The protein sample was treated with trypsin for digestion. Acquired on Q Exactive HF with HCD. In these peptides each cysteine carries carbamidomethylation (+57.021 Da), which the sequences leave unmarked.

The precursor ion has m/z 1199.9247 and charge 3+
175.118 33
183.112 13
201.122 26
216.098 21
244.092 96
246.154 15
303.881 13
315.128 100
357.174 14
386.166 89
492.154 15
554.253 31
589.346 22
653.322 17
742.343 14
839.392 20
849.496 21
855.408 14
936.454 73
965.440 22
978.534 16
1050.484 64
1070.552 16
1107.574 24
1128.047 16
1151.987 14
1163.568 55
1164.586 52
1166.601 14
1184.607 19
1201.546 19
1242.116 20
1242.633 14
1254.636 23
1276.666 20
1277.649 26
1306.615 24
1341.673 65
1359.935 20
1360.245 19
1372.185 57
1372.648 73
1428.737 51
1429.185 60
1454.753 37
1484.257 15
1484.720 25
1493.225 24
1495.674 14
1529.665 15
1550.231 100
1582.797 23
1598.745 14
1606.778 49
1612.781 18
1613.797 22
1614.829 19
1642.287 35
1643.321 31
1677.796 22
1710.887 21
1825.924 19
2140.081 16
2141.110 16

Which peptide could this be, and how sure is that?
* NEAAINEIMEDLDTNVDKQLSFEEFIMLVAR [firm]

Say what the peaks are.
y1: 175.118
y2: 246.154
y5: 589.346
y7: 849.496
y8: 978.534
y9: 1107.574
y10: 1254.636
y11: 1341.673
y12: 1454.753
y13: 1582.797
y14: 1710.887
y15: 1825.924
y18: 2140.081
y18++: 1070.552
y19++: 1128.047
y20++: 1184.607
y21++: 1242.116
y22++: 1306.615
y23++: 1372.185
y25++: 1493.225
y26++: 1550.231
y27++: 1606.778
y28++: 1642.287
y29++: 1677.796
b2: 244.092
b3: 315.128
b4: 386.166
b7: 742.343
b8: 855.408
y25-NH3++: 1484.720
a2: 216.098
int. LS-H2O: 183.112
int. LS: 201.122
int. INE: 357.174

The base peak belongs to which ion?
Peak at m/z 1550.231, assigned y26++: the last 26 residues (NEIMEDLDTNVDKQLSFEEFIMLVAR), charge 2+.